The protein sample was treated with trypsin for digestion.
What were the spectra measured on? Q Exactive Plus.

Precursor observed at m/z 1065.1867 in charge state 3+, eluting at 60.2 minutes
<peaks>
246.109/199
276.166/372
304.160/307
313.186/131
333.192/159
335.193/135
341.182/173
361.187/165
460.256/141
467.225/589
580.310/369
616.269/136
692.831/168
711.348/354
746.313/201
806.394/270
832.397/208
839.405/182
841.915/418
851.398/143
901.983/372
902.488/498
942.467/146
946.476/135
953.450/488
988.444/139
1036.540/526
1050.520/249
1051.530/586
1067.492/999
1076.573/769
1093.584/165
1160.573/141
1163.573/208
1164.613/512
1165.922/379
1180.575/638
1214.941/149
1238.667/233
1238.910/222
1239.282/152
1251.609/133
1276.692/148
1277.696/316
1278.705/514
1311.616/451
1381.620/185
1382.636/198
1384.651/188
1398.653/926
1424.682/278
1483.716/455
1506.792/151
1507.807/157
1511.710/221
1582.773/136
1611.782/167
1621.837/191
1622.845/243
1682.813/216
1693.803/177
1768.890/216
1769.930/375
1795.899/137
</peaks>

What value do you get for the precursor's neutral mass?
With 1.00728 as the proton mass, (m/z − 1.00728) × 3 = 3192.538 Da.

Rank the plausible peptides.
GFGVVEFDHPVEAVQAISMLNNQMLYER (secure, 99%)

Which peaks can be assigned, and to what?
304.160 [y2], 313.186 [internal-QAI], 333.192 [a4], 361.187 [b4], 460.256 [b5], 467.225 [y3], 580.310 [y4], 692.831 [b13++], 711.348 [y5], 806.394 [b15++], 839.405 [y6], 841.915 [b16++], 851.398 [b8], 953.450 [y7], 988.444 [b9], 1067.492 [y8], 1180.575 [y9], 1311.616 [y10], 1381.620 [y11-NH3], 1384.651 [b13], 1398.653 [y11], 1483.716 [b14], 1582.773 [y13], 1611.782 [b15], 1682.813 [b16], 1693.803 [y14-NH3], 1795.899 [b17]